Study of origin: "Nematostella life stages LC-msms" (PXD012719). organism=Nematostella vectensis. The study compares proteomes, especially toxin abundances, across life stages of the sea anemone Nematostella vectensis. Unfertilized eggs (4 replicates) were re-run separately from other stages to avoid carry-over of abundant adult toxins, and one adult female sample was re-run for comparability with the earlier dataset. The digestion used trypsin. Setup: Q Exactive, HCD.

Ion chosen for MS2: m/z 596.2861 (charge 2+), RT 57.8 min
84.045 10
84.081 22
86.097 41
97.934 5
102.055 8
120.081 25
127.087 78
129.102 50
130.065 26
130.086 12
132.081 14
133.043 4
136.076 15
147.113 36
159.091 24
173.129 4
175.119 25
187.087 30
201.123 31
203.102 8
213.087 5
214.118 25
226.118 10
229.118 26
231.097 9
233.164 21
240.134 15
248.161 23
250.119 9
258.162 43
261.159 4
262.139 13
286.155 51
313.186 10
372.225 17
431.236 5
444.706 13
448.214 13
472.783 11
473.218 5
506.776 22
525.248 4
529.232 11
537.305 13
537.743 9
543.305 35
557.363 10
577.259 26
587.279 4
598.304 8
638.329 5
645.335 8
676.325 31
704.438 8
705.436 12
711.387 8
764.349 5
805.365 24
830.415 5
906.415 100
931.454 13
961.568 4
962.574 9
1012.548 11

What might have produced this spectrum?
VWTEVETGDR
Estimated confidence: high

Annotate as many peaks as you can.
84.045: E-H2O immonium, 102.055: E immonium, 159.091: W immonium, 175.119: y1, 258.162: a2, 286.155: b2, 444.706: y8-H2O^2, 448.214: y4, 537.743: y9-H2O^2, 577.259: y5, 587.279: p-H2O^2, 676.325: y6, 805.365: y7, 906.415: y8

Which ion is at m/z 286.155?
Peak m/z 286.155 -> b2: the first 2 residues (VW), charge 1+.